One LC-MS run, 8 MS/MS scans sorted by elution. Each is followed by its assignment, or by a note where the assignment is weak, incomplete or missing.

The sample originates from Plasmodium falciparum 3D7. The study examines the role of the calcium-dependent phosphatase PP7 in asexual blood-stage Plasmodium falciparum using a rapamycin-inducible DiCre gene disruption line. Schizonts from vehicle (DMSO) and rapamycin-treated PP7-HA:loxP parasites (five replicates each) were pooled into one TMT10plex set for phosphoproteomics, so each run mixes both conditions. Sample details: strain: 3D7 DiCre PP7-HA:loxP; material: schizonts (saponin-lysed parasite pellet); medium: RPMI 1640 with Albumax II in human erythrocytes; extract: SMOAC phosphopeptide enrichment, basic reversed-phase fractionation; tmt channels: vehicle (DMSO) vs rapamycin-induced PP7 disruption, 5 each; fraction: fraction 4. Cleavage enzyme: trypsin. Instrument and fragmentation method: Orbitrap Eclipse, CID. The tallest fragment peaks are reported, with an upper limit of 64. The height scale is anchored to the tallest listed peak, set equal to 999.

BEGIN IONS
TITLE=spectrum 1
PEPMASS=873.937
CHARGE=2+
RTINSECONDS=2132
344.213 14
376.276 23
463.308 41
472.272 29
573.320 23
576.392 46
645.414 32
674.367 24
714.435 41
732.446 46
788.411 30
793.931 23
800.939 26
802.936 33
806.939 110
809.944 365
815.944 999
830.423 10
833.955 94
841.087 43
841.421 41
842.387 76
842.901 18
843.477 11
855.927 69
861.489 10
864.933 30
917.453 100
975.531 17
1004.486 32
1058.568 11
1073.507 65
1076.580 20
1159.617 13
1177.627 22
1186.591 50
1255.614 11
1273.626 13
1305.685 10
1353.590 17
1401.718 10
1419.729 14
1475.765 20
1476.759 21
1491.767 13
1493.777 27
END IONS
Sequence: [TMT6plex]-NQTTNESS[Phospho]ISK[TMT6plex] (almost certain, 98%)
Molecular formula: C63[13C]8H122N17[15N]2O29P
Bond coverage: 10 of 10
Measured neutral mass: 1745.859 Da
Order taken from the database: none
Fragment matches:
m/z 917.453: b6+
m/z 1073.507: y7+
m/z 1186.591: b9-H3PO4+
m/z 732.446: y5-H3PO4+
m/z 576.392: y3+
m/z 463.308: y2+
m/z 645.414: y4-H3PO4+
m/z 1004.486: b7+
m/z 864.933: precursor-H2O++
m/z 788.411: b5+
m/z 472.272: b2+
m/z 674.367: b4+
m/z 573.320: b3+
m/z 376.276: y1+
m/z 1177.627: y9-H3PO4+
m/z 1076.580: y8-H3PO4+
m/z 975.531: y7-H3PO4+
m/z 1353.590: b10-H2O+
m/z 344.213: b1+
m/z 1273.626: b10-H3PO4+
m/z 830.423: y5+
m/z 1305.685: y10-H3PO4+
m/z 861.489: y6-H3PO4+

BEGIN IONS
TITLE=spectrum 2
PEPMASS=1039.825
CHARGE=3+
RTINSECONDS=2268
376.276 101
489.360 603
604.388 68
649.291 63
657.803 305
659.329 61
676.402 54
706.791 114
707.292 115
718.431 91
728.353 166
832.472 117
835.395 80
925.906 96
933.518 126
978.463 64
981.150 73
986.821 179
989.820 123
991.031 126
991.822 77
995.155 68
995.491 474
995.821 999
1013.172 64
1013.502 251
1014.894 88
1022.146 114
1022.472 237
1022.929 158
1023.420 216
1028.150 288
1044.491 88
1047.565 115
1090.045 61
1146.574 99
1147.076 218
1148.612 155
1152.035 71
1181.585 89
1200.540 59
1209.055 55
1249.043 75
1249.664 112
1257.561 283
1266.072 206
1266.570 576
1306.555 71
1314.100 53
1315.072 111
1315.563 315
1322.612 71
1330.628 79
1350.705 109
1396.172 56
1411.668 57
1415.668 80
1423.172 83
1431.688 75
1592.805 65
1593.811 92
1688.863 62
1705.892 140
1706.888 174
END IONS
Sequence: [TMT6plex]-NNSNS[Phospho]NNRSDINQTTTNTNNDLK[TMT6plex] (highly likely, 90%); [TMT6plex]-NNS[Phospho]NSNNRSDINQTTTNTNNDLK[TMT6plex] (less likely, 5%)
The peaks do not settle the modification site.
Molecular formula: C114[13C]8H204N39[15N]2O52P
Bond coverage: 14 of 22
Measured neutral mass: 3116.453 Da
Order taken from the database: N1-N4, N6-D10, N12-Q13
Fragment matches, taking the likeliest candidate:
m/z 489.360: y2+
m/z 1266.570: b21-H3PO4++ isotope
m/z 657.803: b10-H3PO4++
m/z 1147.076: y18++ isotope
m/z 1266.072: b21-H3PO4++
m/z 1706.888: y13+ isotope
m/z 728.353: b5-H3PO4+
m/z 1148.612: y8+
m/z 1705.892: y13+
m/z 933.518: y6+
m/z 832.472: y5+
m/z 707.292: b10++ isotope
m/z 1047.565: y7+
m/z 706.791: b10++
m/z 1249.664: y9+
m/z 1350.705: y10+
m/z 376.276: y1+
m/z 1146.574: y18++
m/z 925.906: b14-H2O++
m/z 1593.811: y12+ isotope
m/z 718.431: y4+
m/z 835.395: b13-H3PO4++
m/z 1249.043: b20-NH3++
m/z 1306.555: b21-NH3++
m/z 1322.612: b22-H3PO4++
m/z 604.388: y3+
m/z 1592.805: y12+
m/z 1688.863: y13-NH3+
m/z 659.329: b4+

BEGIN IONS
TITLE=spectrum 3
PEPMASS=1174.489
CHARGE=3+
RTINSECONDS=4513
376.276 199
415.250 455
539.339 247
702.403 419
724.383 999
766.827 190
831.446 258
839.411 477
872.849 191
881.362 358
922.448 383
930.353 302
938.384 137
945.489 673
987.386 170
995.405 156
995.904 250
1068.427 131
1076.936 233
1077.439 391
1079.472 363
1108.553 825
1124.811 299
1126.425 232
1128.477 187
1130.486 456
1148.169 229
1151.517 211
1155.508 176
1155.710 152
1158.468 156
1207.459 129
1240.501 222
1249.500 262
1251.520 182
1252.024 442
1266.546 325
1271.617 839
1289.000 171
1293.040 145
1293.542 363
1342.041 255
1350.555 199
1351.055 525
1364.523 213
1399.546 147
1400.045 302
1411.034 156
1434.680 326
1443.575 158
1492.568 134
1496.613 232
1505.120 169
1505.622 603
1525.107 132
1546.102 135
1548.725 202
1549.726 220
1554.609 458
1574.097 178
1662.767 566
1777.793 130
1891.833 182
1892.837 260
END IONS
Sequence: [TMT6plex]-NAPPDDT[Phospho]NDDHENDNNYYYNEYYK[TMT6plex] (almost certain, 99%)
Molecular formula: C144[13C]8H208N35[15N]2O58P
Bond coverage: 18 of 23
Measured neutral mass: 3520.445 Da
Order taken from the database: N1-A2, P3-D5, N8-D9, H11-E12
Fragment matches:
m/z 724.383: b5+
m/z 1271.617: y7+
m/z 1108.553: y6+
m/z 945.489: y5+
m/z 1662.767: y10+
m/z 1351.055: y19-H3PO4++ isotope
m/z 839.411: b6+
m/z 415.250: b2+
m/z 1252.024: y17++ isotope
m/z 702.403: y3+
m/z 1077.439: b17-H3PO4++ isotope
m/z 922.448: b7-H3PO4+
m/z 1293.542: y18-H3PO4++ isotope
m/z 1079.472: y14++
m/z 881.362: b14-H3PO4++
m/z 1434.680: y8+
m/z 1266.546: b10-H3PO4+
m/z 930.353: b14++
m/z 1400.045: y19++ isotope
m/z 1249.500: b9+
m/z 1892.837: y12+ isotope
m/z 831.446: y4+
m/z 995.904: b16-H3PO4++ isotope
m/z 539.339: y2+
m/z 1076.936: b17-H3PO4++
m/z 1549.726: y9+ isotope
m/z 1364.523: b10+
m/z 1151.517: b9-H3PO4+
m/z 1548.725: y9+
m/z 1350.555: y19-H3PO4++
m/z 376.276: y1+
m/z 766.827: b12-H3PO4++
m/z 1128.477: y15-NH3++
m/z 1891.833: y12+
m/z 1251.520: y17++
m/z 1289.000: b19++
m/z 1505.120: y22-H3PO4++
m/z 995.405: b16-H3PO4++
m/z 1158.468: b18-H3PO4++
m/z 1399.546: y19++
m/z 1293.040: y18-H3PO4++
m/z 938.384: b15-H3PO4++
m/z 1777.793: y11+
m/z 1207.459: b18++

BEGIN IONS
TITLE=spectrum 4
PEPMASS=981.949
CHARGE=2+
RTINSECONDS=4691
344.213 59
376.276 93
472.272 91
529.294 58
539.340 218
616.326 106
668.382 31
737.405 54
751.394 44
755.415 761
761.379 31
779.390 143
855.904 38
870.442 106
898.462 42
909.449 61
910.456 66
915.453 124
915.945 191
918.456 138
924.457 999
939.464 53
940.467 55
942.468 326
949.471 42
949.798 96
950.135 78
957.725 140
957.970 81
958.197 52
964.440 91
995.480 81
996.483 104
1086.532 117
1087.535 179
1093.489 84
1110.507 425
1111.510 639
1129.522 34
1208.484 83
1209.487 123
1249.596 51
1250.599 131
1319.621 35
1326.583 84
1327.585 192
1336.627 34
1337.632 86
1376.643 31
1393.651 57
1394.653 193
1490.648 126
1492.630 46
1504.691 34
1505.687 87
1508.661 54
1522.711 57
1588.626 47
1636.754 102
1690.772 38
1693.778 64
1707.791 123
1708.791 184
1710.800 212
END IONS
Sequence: [TMT6plex]-NQGSYFS[Phospho]DSEYK[TMT6plex] (almost certain, 99%)
Molecular formula: C78[13C]8H126N17[15N]2O31P
Bond coverage: 10 of 11
Measured neutral mass: 1961.883 Da
Order taken from the database: F6-S7
Fragment matches:
m/z 755.415: y4+
m/z 1110.507: b8-H3PO4+
m/z 539.340: y2+
m/z 779.390: b5+
m/z 1209.487: b8+ isotope
m/z 1086.532: y7-H3PO4+
m/z 616.326: b4+
m/z 870.442: y5+
m/z 376.276: y1+
m/z 472.272: b2+
m/z 1326.583: b10-H3PO4+
m/z 1208.484: b8+
m/z 995.480: b7-H3PO4+
m/z 344.213: b1+
m/z 529.294: b3+
m/z 1393.651: y10-H3PO4+
m/z 940.467: y6-H3PO4+ isotope
m/z 737.405: y4-H2O+
m/z 939.464: y6-H3PO4+
m/z 1249.596: y8-H3PO4+
m/z 751.394: a5+
m/z 1336.627: y9-H3PO4+
m/z 668.382: y3+
m/z 761.379: b5-H2O+

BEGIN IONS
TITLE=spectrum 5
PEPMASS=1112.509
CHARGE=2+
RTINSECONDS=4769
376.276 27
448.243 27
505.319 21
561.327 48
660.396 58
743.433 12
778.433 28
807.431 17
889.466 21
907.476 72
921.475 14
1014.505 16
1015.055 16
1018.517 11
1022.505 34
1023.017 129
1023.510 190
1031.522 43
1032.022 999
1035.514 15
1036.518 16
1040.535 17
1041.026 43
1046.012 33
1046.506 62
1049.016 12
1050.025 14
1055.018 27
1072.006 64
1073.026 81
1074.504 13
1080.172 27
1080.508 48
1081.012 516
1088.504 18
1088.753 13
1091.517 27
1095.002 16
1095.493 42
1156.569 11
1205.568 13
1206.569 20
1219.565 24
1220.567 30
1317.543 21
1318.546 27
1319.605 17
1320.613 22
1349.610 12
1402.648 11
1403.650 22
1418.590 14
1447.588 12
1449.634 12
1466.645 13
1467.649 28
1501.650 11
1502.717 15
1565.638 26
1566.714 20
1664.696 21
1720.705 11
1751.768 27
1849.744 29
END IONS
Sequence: [TMT6plex]-SMIVM[Oxidation]NNS[Phospho]DEC[Carbamidomethyl]IEK[TMT6plex] (highly likely, 90%)
Molecular formula: C82[13C]8H153N20[15N]2O34PS3
Bond coverage: 11 of 13
Measured neutral mass: 2223.003 Da
Order taken from the database: S1-M2, C11-I12
Fragment matches:
m/z 907.476: y5+
m/z 660.396: b4+
m/z 1080.508: precursor-CH4SO++
m/z 561.327: b3+
m/z 1022.505: y6+
m/z 1220.567: b9-H3PO4+ isotope
m/z 778.433: y4+
m/z 376.276: y1+
m/z 448.243: b2+
m/z 1091.517: y7-H3PO4+
m/z 1318.546: b9+ isotope
m/z 1219.565: b9-H3PO4+
m/z 1320.613: y9-H3PO4+ isotope
m/z 1317.543: b9+
m/z 889.466: y5-H2O+
m/z 505.319: y2+
m/z 807.431: b5+
m/z 1319.605: y9-H3PO4+
m/z 1036.518: b7+ isotope
m/z 1035.514: b7+
m/z 921.475: b6+
m/z 1205.568: y8-H3PO4+
m/z 1466.645: y10-H3PO4+
m/z 743.433: b5-CH4SO+

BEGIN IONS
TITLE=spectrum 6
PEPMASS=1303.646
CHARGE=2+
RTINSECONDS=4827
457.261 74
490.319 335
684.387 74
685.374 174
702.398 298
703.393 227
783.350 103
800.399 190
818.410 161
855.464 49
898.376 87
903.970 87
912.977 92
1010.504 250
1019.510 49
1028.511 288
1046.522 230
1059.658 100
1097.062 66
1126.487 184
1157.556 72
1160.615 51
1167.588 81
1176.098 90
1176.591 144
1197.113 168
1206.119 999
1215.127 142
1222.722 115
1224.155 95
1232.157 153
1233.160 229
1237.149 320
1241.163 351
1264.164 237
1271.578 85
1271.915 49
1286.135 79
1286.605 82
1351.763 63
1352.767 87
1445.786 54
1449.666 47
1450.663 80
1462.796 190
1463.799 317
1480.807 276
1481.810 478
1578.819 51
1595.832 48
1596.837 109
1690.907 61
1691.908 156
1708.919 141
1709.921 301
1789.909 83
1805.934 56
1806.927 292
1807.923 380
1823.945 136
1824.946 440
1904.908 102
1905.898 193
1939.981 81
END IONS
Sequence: [TMT6plex]-S[Phospho]GTLDDIDEEYK[TMT6plex]PDNK[TMT6plex] (more likely than not, 70%); [TMT6plex]-SGT[Phospho]LDDIDEEYK[TMT6plex]PDNK[TMT6plex] (less likely, 30%)
The peaks do not settle the modification site.
Measured neutral mass: 2605.277 Da
Fragment matches, taking the likeliest candidate:
m/z 1481.810: y8+ isotope
m/z 1807.923: b12-H3PO4+ isotope
m/z 490.319: y2+
m/z 1463.799: y8-H2O+ isotope
m/z 702.398: y4+
m/z 1806.927: b12-H3PO4+
m/z 1028.511: b8-H3PO4+
m/z 1480.807: y8+
m/z 1905.898: b12+ isotope
m/z 1462.796: y8-H2O+
m/z 800.399: b6-H3PO4+
m/z 1126.487: b8+
m/z 685.374: b5-H3PO4+
m/z 1708.919: y10+
m/z 1823.945: y11+
m/z 1222.722: y6+
m/z 783.350: b5+
m/z 1904.908: b12+
m/z 1059.658: y5+
m/z 1352.767: y7+ isotope
m/z 898.376: b6+
m/z 903.970: b12-H3PO4++
m/z 1286.605: b10-H3PO4+
m/z 1450.663: b11-H3PO4+ isotope
m/z 684.387: y4-H2O+
m/z 457.261: b3-H3PO4+
m/z 1157.556: b9-H3PO4+
m/z 1097.062: y15-NH3++
m/z 1351.763: y7+
m/z 1690.907: y10-H2O+
m/z 1805.934: y11-H2O+
m/z 1578.819: y9-NH3+
m/z 1595.832: y9+
m/z 1449.666: b11-H3PO4+

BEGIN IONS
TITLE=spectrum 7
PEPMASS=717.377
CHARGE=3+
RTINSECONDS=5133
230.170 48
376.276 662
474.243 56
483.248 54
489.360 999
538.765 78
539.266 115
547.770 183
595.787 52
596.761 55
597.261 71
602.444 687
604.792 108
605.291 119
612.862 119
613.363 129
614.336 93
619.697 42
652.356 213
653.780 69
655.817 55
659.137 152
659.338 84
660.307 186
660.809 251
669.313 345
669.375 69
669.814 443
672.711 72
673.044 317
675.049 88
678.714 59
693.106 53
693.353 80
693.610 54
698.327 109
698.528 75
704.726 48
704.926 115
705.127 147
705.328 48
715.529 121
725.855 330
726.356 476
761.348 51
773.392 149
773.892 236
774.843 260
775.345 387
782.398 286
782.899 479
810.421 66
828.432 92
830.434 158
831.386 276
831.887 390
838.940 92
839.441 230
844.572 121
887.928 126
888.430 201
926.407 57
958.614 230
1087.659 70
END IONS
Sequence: [TMT6plex]-EVS[Phospho]SVDHENELLLK[TMT6plex] (more likely than not, 65%); [TMT6plex]-EVSS[Phospho]VDHENELLLK[TMT6plex] (less likely, 30%)
The peaks do not settle the modification site.
Measured neutral mass: 2149.109 Da
Fragment matches, taking the likeliest candidate:
m/z 489.360: y2+
m/z 602.444: y3+
m/z 376.276: y1+
m/z 782.899: b12-H3PO4++ isotope
m/z 726.356: b11-H3PO4++ isotope
m/z 669.814: b10-H3PO4++ isotope
m/z 831.887: b12++ isotope
m/z 775.345: b11++ isotope
m/z 669.313: b10-H3PO4++
m/z 725.855: b11-H3PO4++
m/z 782.398: b12-H3PO4++
m/z 831.386: b12++
m/z 774.843: b11++
m/z 958.614: y6+
m/z 888.430: b13++ isotope
m/z 547.770: b8-H3PO4++
m/z 613.363: y8++ isotope
m/z 887.928: b13++
m/z 715.529: y4+
m/z 844.572: y5+
m/z 605.291: b9-H3PO4++ isotope
m/z 612.862: y8++
m/z 604.792: b9-H3PO4++
m/z 614.336: b4-H3PO4+
m/z 838.940: b13-H3PO4++
m/z 828.432: b6-H3PO4+
m/z 597.261: b8++ isotope
m/z 1087.659: y7+
m/z 653.780: b9++
m/z 926.407: b6+
m/z 596.761: b8++
m/z 483.248: b7-H3PO4++
m/z 230.170: whole tag

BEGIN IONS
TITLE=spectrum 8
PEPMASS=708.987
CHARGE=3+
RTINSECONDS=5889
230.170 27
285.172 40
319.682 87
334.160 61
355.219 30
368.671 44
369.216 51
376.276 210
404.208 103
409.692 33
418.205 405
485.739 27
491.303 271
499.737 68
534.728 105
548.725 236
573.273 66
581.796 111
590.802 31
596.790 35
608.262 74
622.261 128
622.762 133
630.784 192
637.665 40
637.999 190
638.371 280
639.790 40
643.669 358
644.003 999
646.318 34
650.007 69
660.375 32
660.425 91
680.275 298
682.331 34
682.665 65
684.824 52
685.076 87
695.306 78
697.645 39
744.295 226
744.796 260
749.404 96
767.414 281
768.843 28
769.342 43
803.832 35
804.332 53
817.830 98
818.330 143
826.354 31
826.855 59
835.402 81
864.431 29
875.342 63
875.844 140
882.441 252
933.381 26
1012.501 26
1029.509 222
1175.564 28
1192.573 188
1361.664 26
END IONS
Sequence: [TMT6plex]-NRS[Phospho]S[Phospho]VYFDEFDK[TMT6plex] (almost certain, 99%)
Molecular formula: C83[13C]8H137N19[15N]2O33P2
Bond coverage: 9 of 11
Measured neutral mass: 2123.939 Da
Order taken from the database: N1-S3
Fragment matches:
m/z 418.205: b5-H3PO4++
m/z 767.414: y4+
m/z 638.371: y3+
m/z 491.303: y2+
m/z 744.796: b9++ isotope
m/z 882.441: y5+
m/z 548.725: b6++
m/z 744.295: b9++
m/z 1029.509: y6+
m/z 376.276: y1+
m/z 630.784: b8-H3PO4++
m/z 1192.573: y7+
m/z 818.330: b10++ isotope
m/z 622.762: b7++ isotope
m/z 622.261: b7++
m/z 817.830: b10++
m/z 749.404: y4-H2O+
m/z 835.402: b5-H3PO4+
m/z 695.306: b9-H3PO4++
m/z 499.737: b6-H3PO4++
m/z 573.273: b7-H3PO4++
m/z 875.342: b11++
m/z 334.160: b3++
m/z 826.855: b11-H3PO4++ isotope
m/z 368.671: b4-H3PO4++
m/z 769.342: b10-H3PO4++ isotope
m/z 285.172: b3-H3PO4++
m/z 596.790: y7++
m/z 646.318: y8++
m/z 826.354: b11-H3PO4++
m/z 864.431: y5-H2O+
m/z 768.843: b10-H3PO4++
m/z 230.170: whole tag
m/z 933.381: b5+